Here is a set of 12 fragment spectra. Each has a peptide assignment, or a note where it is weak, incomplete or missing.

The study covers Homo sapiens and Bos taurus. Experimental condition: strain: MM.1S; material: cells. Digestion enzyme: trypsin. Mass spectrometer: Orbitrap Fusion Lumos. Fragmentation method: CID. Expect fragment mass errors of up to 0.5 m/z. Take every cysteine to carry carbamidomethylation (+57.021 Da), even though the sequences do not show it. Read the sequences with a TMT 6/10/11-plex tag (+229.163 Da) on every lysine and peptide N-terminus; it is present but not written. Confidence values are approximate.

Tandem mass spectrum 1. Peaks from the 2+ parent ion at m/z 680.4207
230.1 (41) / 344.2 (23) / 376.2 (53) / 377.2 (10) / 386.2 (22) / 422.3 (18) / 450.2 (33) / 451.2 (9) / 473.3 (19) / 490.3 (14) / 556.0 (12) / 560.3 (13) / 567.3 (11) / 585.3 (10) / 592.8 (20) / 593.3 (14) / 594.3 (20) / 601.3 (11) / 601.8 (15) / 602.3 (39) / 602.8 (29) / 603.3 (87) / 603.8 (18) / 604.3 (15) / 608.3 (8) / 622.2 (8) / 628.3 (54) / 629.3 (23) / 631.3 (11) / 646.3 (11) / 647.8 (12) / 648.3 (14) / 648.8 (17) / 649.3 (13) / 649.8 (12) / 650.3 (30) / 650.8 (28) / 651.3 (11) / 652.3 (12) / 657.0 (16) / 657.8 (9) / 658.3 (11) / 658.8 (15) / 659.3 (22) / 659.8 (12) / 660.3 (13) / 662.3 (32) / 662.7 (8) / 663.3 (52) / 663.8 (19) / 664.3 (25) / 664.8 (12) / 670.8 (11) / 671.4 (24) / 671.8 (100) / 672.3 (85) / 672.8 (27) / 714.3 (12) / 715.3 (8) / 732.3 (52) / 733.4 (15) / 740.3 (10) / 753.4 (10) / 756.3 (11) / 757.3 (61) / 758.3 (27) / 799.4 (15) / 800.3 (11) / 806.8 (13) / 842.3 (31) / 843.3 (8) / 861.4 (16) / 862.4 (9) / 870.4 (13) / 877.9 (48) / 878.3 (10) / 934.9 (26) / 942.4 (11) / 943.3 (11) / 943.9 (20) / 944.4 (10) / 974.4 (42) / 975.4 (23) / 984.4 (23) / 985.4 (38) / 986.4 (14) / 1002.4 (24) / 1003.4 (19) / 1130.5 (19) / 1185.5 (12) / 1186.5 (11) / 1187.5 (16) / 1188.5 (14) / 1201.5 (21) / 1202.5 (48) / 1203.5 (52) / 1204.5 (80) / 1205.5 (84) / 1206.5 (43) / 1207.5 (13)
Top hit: RIEELNK - 99%
Theoretical neutral mass: 1358.8287 Da; Backbone bonds with an ion: 6 of 6
Fragment ions: prec-H2O^2 at 671.8, y3 at 603.3, prec-NH3^2 at 672.3, b4 at 757.3, b3 at 628.3, y1 at 376.2, y4 at 732.3, y6 at 974.4, b4 13C at 758.3, b6 at 984.4, y6 13C at 975.4, b3 13C at 629.3, b1 at 386.2, y5 at 861.4, y4 13C at 733.4, y2 at 490.3, b5 at 870.4, y4-H2O at 714.3, y3-H2O at 585.3, y1 13C at 377.2, y5 13C at 862.4

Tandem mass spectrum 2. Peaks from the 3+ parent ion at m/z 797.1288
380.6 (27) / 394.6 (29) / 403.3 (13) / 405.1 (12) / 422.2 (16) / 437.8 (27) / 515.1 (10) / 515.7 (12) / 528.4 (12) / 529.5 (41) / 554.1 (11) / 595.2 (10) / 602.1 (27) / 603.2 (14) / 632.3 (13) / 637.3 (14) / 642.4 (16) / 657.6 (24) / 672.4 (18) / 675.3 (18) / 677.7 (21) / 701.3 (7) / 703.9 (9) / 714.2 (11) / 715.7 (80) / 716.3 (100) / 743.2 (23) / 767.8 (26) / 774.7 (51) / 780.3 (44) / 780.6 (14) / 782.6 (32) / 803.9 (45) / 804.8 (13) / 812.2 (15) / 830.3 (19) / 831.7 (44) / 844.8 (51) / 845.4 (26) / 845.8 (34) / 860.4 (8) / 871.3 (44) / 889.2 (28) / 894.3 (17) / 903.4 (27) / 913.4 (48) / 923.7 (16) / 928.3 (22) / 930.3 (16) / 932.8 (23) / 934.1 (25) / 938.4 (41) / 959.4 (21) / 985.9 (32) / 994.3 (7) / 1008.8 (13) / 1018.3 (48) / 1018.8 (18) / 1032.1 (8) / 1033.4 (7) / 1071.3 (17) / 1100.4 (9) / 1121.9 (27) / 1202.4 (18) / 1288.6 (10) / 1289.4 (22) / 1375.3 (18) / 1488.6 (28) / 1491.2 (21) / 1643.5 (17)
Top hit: KNSLISSLEEEVSILNR - 99%
Theoretical neutral mass: 2388.3630 Da; Backbone bonds with an ion: 7 of 16
Fragment ions: b9^2 at 716.3, y15^2 or b11^2 at 844.8, b10^2 at 780.3, b13^2 at 938.4, y13 at 1488.6, y5 at 602.1, y8 at 959.4, y7 at 830.3, b8-H2O^2 at 642.4, y5 13C at 603.2, b7^2 at 595.2, y11 at 1288.6

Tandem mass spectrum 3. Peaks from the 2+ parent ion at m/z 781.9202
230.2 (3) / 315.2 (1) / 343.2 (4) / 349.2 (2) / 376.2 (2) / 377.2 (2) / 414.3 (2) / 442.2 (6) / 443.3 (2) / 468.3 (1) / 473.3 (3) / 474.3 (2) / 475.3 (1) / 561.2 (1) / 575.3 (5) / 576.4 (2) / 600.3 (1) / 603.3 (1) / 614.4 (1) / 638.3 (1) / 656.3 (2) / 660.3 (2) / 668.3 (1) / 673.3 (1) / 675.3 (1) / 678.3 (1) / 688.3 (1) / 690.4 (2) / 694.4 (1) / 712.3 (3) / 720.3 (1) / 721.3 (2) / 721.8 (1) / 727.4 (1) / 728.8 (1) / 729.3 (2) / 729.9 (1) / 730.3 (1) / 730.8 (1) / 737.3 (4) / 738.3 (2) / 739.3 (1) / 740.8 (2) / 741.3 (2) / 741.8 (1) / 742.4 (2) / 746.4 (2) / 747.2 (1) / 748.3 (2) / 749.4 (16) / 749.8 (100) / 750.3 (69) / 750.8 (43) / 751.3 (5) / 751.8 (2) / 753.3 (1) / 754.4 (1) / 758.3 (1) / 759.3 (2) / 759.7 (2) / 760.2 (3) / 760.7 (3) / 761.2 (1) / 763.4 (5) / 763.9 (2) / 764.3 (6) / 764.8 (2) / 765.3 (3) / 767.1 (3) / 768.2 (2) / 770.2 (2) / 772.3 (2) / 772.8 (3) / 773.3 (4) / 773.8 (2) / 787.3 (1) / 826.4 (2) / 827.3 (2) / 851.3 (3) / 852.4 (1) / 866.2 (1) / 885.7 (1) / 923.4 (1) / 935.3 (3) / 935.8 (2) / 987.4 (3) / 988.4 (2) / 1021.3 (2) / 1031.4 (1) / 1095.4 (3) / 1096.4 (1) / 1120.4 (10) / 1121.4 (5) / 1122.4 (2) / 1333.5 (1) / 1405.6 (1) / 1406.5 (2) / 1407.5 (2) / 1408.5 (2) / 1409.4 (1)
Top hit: FM[+15.9949]NVNPFPVPR - 90%
Theoretical neutral mass: 1561.8278 Da; Backbone bonds with an ion: 3 of 10
Fragment ions: b4 at 737.3, prec-H2O^2 at 772.8, b7 at 1095.4, y6 at 712.3, b5 at 851.3, y7 at 826.4, y7 13C at 827.3, b7 13C at 1096.4, b5 13C at 852.4

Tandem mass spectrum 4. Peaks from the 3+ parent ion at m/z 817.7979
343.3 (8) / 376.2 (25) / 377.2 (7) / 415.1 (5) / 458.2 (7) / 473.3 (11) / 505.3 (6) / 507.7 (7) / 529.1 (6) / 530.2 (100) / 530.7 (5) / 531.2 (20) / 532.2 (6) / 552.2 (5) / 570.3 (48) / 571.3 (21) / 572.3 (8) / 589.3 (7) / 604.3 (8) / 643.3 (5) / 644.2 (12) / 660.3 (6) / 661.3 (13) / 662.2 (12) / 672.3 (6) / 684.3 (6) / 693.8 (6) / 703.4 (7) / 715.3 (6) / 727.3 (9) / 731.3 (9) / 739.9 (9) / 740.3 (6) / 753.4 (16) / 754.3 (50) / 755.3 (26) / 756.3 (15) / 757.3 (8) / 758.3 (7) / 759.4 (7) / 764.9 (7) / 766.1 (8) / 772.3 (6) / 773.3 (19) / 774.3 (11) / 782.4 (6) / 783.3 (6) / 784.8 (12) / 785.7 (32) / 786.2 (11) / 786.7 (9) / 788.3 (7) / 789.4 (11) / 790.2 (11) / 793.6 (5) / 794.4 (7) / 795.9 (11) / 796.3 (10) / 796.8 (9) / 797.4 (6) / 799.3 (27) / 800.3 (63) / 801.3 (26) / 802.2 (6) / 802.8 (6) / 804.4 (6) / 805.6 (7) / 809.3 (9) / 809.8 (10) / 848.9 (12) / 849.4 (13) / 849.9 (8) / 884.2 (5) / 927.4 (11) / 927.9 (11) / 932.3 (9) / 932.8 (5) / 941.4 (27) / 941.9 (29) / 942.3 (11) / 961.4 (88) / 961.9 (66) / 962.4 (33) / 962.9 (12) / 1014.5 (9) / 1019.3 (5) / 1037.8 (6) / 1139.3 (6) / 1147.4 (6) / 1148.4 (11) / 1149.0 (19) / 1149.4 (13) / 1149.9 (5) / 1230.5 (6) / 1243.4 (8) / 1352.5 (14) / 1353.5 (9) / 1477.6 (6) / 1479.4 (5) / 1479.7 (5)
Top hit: GQDPGAPQLQSESKPPK - 99%
Theoretical neutral mass: 2450.3738 Da; Backbone bonds with an ion: 10 of 16
Fragment ions: b3 at 530.2, y14^2 at 961.4, y10^2 at 800.3, y3 at 570.3, b14^2 at 941.9, y1 at 376.2, y3 13C at 571.3, y11^2 at 849.4, y4 at 927.4, y2 at 473.3, y5 at 1014.5, a6 or y9-H2O^2 at 727.3, y1 13C at 377.2, b5 at 684.3, b2 at 415.1

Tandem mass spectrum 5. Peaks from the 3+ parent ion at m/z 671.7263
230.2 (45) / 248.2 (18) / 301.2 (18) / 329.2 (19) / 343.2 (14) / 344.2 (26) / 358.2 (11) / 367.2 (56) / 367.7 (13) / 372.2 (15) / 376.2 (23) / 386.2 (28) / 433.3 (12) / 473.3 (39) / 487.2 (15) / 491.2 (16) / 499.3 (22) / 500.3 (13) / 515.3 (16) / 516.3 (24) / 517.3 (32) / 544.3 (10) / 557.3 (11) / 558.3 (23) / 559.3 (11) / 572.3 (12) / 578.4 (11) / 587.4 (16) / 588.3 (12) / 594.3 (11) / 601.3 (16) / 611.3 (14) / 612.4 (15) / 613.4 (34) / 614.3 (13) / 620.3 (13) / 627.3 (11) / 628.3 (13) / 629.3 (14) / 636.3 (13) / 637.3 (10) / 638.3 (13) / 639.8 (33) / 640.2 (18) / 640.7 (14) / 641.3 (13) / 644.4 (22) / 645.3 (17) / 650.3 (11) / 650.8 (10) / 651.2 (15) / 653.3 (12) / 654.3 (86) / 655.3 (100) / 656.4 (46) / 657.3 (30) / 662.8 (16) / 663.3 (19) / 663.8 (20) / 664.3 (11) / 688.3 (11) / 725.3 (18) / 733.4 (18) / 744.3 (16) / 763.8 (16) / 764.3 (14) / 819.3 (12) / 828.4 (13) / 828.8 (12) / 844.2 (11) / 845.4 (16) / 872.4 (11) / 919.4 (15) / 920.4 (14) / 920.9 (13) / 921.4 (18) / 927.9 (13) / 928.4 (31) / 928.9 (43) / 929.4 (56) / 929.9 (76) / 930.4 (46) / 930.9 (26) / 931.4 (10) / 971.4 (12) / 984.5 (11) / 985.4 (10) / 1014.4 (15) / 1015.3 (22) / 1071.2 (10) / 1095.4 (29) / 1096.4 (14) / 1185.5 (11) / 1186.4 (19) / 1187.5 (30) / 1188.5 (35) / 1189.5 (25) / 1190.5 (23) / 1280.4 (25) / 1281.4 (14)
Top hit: QETHQQLADKK - 90%
Theoretical neutral mass: 2012.1623 Da; Backbone bonds with an ion: 6 of 10
Fragment ions: y2^2 at 367.2, y5^2 at 517.3, y1 at 376.2, y2 at 733.4, b4 at 725.3, b6^2 at 491.2, y4 at 919.4, b2 at 487.2, b1 or y1-H2O at 358.2

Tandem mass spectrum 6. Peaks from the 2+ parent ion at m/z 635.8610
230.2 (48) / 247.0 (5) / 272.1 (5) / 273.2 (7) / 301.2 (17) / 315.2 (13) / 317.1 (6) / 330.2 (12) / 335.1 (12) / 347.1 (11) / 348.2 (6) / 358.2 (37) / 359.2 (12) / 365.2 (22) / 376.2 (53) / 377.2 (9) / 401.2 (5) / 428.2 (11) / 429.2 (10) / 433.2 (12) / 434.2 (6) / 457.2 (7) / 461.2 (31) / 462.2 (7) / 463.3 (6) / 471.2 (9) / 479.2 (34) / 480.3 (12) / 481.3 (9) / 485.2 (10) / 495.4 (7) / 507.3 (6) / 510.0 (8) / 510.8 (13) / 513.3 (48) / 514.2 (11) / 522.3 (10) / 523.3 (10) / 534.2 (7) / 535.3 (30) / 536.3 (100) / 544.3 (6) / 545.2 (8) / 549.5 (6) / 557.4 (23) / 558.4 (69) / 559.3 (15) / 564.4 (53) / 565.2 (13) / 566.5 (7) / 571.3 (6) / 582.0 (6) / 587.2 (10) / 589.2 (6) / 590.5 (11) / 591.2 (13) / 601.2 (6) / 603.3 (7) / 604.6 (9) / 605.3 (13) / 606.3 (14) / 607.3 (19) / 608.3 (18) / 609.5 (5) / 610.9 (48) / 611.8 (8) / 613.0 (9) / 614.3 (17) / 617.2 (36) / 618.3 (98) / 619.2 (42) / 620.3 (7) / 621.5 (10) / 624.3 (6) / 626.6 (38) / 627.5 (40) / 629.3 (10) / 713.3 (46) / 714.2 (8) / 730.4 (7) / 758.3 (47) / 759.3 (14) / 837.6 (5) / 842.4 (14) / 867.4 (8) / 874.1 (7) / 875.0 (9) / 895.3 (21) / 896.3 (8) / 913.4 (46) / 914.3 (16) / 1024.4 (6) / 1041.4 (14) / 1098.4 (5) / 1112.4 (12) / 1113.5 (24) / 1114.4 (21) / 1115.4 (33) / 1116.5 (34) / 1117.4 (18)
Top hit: QAEAEHK - 95%
Theoretical neutral mass: 1269.7083 Da; Backbone bonds with an ion: 6 of 6
Fragment ions: b3 at 558.4, y1 at 376.2, y2 at 513.3, b5 at 758.3, y4 at 713.3, y6 at 913.4, prec-H2O^2 at 626.6, b1 at 358.2, b6 at 895.3, y6 13C at 914.3, b3 13C at 559.3, y5 at 842.4, b5 13C at 759.3, a1 at 330.2, y2 13C at 514.2, b4 at 629.3, b2 at 429.2, y1 13C at 377.2, a6 at 867.4, b6 13C at 896.3, y4 13C at 714.2, a5 at 730.4, y6^2 at 457.2, y3-H2O at 624.3, a2 at 401.2

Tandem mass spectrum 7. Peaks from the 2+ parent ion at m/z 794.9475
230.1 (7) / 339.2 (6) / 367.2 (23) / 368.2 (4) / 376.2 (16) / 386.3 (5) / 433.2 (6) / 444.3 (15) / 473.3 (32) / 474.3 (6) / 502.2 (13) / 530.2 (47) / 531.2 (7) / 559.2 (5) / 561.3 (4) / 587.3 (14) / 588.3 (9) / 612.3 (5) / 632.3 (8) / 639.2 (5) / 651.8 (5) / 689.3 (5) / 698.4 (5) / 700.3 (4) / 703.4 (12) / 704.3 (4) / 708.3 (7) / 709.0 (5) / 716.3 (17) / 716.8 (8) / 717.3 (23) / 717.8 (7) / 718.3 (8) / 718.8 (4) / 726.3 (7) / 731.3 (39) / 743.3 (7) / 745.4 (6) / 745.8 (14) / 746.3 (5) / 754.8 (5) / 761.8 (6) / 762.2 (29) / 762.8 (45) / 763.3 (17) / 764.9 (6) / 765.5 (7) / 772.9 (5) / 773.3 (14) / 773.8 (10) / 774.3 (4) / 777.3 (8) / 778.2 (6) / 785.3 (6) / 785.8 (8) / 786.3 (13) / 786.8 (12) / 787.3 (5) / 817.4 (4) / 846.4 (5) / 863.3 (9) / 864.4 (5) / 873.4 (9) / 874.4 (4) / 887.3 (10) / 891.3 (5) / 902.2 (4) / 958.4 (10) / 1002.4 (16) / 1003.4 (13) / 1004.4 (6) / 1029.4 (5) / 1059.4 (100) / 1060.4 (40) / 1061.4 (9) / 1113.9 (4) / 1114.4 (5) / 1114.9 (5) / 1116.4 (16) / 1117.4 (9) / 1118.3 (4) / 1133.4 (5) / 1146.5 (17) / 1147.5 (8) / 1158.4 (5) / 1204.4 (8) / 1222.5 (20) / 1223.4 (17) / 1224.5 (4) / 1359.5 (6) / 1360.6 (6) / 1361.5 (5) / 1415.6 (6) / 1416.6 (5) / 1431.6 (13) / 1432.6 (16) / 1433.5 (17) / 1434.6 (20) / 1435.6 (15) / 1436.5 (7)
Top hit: HYPVFENPK - 99%
Theoretical neutral mass: 1587.8815 Da; Backbone bonds with an ion: 7 of 8
Fragment ions: y7 at 1059.4, b2 at 530.2, y7 13C at 1060.4, y2 at 473.3, b1 at 367.2, y8 at 1222.5, y8 13C at 1223.4, y4 at 716.3, y1 at 376.2, b6 at 1002.4, b7 at 1116.4, y3 at 587.3, a2 at 502.2, b6 13C at 1003.4, y5 at 863.3, b5 at 873.4, b7 13C at 1117.4, prec-H2O^2 at 785.8, b2 13C at 531.2, b4 at 726.3, b4-H2O at 708.3, y2 13C at 474.3, a1 at 339.2, y5 13C at 864.4, b5 13C at 874.4, b1 13C at 368.2

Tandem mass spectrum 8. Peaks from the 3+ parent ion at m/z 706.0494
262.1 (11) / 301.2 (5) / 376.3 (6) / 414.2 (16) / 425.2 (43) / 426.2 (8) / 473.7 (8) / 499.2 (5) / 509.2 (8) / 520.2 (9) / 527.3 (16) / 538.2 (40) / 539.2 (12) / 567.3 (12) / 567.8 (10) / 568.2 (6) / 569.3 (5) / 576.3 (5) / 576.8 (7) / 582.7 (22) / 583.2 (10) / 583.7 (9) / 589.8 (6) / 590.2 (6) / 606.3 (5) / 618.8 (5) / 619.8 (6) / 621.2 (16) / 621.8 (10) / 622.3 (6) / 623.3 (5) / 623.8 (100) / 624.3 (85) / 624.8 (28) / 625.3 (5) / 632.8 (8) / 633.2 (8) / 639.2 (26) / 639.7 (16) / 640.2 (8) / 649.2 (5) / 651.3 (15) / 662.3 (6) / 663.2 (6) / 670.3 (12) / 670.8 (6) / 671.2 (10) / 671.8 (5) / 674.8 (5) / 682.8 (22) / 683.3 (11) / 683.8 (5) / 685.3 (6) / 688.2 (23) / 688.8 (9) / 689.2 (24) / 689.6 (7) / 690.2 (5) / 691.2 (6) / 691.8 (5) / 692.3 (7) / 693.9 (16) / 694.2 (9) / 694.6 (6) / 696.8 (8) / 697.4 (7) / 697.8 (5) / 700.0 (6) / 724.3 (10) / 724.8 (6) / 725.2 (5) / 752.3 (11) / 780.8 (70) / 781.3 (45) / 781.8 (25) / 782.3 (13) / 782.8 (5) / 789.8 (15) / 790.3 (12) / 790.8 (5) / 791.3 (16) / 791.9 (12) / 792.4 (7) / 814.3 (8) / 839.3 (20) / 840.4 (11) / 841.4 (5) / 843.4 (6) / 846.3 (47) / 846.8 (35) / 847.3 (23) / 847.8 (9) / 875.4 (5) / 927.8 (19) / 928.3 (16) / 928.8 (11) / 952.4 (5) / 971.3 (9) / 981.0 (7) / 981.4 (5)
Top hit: AMTTGAIAAM[+15.9949]LSTILYSR - 90%
Theoretical neutral mass: 2115.1271 Da; Backbone bonds with an ion: 11 of 17
Fragment ions: b14-H2O^2 at 780.8, b15^2 at 846.3, y3 at 425.2, y4 at 538.2, b11^2 at 639.2, b12^2 at 682.8, b10^2 at 582.7, y7 at 839.3, y11^2 at 621.2, b2-H2O at 414.2, b14^2 at 789.8, y5 at 651.3, y4 13C at 539.2, y7 13C at 840.4, y6 at 752.3, y2 at 262.1, b9^2 at 509.2, y3 13C at 426.2, b5 at 691.2, b7 at 875.4, y8 at 952.4, b1 at 301.2

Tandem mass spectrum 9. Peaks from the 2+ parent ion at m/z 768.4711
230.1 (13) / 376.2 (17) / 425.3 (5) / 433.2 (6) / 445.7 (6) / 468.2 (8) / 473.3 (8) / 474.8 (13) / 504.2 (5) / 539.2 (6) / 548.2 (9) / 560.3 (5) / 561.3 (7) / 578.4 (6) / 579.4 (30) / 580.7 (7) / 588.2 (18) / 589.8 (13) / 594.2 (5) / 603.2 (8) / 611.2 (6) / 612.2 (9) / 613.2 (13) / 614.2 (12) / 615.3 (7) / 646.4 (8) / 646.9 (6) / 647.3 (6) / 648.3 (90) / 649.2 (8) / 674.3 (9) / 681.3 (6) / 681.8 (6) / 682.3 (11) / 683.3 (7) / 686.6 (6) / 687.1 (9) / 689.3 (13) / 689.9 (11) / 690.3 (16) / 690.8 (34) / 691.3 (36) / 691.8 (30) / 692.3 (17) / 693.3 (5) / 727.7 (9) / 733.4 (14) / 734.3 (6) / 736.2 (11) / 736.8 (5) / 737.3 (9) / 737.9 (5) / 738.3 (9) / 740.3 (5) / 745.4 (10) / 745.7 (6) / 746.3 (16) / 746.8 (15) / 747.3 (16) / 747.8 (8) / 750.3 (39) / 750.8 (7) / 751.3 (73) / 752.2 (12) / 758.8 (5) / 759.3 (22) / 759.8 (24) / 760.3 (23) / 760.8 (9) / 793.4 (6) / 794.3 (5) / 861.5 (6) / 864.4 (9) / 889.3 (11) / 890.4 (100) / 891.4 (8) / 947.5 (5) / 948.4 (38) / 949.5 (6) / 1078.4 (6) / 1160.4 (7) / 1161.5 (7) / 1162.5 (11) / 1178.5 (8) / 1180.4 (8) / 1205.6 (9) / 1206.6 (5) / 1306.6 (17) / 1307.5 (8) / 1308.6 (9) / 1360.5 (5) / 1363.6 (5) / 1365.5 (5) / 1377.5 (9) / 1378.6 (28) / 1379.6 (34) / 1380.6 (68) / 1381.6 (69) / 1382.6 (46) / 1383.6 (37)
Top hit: TQESQKK - 80% / QTNTEKK - 5%
Fragment ions, assuming the first: y4 at 948.4, prec-H2O^2 at 759.3, b3 at 588.2, y1 at 376.2, y2 at 733.4, y4^2 at 474.8, y6 at 1205.6, y6^2 at 603.2, b6 at 1160.4, y2 13C at 734.3, y3 at 861.5, y5^2 at 539.2, y4 13C at 949.5, a3 at 560.3, y6 13C at 1206.6

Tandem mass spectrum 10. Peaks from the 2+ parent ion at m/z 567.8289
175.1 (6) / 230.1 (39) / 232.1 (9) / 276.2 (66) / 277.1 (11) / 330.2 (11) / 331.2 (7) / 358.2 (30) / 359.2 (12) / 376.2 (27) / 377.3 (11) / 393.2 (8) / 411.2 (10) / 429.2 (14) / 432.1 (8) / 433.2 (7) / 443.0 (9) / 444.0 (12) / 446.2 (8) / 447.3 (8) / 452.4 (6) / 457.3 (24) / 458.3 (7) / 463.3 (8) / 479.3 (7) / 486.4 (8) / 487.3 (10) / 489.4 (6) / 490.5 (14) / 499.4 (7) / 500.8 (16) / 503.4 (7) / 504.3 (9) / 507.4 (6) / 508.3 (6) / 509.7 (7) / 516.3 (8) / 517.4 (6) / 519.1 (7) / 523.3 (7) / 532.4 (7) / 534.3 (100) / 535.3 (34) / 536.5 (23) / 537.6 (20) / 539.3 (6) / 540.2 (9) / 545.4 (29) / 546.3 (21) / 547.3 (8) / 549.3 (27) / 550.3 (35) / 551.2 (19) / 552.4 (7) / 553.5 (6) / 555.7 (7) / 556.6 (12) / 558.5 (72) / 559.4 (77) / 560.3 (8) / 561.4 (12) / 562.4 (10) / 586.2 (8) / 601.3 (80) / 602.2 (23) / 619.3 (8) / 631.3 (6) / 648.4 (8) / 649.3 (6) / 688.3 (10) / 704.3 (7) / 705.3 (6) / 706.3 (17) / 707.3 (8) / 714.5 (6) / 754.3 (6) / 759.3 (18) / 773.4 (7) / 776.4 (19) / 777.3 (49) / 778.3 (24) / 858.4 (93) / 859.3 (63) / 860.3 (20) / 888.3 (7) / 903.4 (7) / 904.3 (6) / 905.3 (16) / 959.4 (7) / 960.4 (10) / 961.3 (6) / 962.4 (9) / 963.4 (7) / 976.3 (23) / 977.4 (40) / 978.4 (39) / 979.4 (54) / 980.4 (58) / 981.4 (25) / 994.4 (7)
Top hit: QAGDSAK - 98%
Theoretical neutral mass: 1133.6446 Da; Backbone bonds with an ion: 5 of 6
Fragment ions: y3 at 534.3, b4 at 601.3, prec-H2O^2 at 558.5, y6 at 777.3, y3 13C at 535.3, b1 at 358.2, y1 at 376.2, y6 13C at 778.3, b4 13C at 602.2, b6 at 759.3, y5 at 706.3, b2 at 429.2, a1 at 330.2, b2-H2O at 411.2, b5 at 688.3, y2 at 447.3, y3-H2O at 516.3, y5 13C at 707.3, y4-H2O at 631.3

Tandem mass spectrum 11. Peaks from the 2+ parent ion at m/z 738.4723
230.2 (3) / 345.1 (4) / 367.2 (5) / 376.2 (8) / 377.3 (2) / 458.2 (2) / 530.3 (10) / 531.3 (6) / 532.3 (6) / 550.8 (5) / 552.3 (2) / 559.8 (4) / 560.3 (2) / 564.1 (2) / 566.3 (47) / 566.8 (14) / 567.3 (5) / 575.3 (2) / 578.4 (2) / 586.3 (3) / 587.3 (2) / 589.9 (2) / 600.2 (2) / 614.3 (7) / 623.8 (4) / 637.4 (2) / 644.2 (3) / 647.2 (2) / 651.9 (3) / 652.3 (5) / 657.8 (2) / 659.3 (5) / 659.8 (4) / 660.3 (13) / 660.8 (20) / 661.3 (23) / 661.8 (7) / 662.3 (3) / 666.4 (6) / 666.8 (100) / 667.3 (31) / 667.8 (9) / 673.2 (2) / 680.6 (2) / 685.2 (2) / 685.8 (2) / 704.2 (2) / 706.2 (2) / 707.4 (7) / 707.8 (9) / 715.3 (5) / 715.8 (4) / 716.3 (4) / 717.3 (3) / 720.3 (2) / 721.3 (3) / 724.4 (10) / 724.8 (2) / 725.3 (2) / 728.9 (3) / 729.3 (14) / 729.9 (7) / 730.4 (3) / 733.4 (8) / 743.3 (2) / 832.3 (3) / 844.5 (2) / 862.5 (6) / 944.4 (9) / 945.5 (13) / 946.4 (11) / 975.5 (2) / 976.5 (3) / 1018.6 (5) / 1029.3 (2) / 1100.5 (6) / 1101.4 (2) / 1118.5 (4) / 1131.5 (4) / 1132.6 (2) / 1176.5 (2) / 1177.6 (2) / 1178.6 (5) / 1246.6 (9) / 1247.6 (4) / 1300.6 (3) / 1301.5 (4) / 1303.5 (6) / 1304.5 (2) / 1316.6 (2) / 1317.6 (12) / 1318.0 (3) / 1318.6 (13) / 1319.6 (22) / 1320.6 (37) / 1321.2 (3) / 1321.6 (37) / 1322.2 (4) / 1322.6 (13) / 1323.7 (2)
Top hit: DIKEGVK - 65% / DLEGKVK - 20% / anything else - 15%
Fragment ions, assuming the first: y6^2 at 566.3, y4 at 661.3, prec-H2O^2 at 729.3, b4 at 944.4, y1 at 376.2, y3 at 532.3, y5 at 1018.6, b1 at 345.1, y4-NH3 at 644.2, y1 13C at 377.3

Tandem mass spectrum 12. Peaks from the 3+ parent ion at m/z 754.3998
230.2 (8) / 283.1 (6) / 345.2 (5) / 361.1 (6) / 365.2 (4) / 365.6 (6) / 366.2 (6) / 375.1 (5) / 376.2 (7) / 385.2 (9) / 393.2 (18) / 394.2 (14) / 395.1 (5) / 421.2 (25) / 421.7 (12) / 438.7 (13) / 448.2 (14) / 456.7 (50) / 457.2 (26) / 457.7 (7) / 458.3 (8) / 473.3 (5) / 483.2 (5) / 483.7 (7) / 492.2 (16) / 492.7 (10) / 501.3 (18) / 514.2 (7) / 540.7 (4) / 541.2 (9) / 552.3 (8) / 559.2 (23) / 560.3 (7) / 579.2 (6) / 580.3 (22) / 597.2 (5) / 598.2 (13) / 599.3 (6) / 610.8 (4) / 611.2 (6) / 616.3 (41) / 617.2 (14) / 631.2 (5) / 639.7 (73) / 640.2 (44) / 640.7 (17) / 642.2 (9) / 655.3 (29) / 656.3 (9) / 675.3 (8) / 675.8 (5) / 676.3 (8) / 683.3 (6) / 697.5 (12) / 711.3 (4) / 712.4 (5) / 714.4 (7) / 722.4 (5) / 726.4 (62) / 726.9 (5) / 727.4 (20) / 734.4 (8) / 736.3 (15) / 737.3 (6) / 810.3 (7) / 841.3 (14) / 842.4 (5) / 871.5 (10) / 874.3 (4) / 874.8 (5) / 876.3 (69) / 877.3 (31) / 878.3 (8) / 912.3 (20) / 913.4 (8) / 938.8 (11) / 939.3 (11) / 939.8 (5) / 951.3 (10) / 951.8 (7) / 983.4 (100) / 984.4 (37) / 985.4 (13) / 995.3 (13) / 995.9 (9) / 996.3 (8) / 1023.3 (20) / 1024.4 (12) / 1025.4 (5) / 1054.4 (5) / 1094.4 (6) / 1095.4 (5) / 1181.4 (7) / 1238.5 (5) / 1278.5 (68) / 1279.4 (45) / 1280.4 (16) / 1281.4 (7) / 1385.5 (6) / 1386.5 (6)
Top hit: DITGPQAAPSAFPHQELPR - 99%
Theoretical neutral mass: 2260.1803 Da; Backbone bonds with an ion: 14 of 18
Fragment ions: b8 at 983.4, y11^2 at 639.7, y7 at 876.3, y11 at 1278.5, b7^2 at 456.7, y11 13C at 1279.4, b4 at 616.3, b8 13C at 984.4, y7 13C at 877.3, b3 at 559.2, b7 at 912.3, y8 at 1023.3, b8^2 at 492.2, b4 13C at 617.2, b6 at 841.3, b17^2 at 995.3, b4-H2O at 598.2, y7^2 at 438.7, y8 13C at 1024.4, b16^2 at 939.3, y5 at 642.2, y3 at 385.2, b7 13C at 913.4, y12^2 at 675.3, b3 13C at 560.3, y4 at 514.2, b14^2 at 810.3, b4-H2O 13C at 599.3, y9 at 1094.4, b6 13C at 842.4, b11 at 1238.5, b1 at 345.2, y9 13C at 1095.4, b15^2 at 874.3, b9^2 at 540.7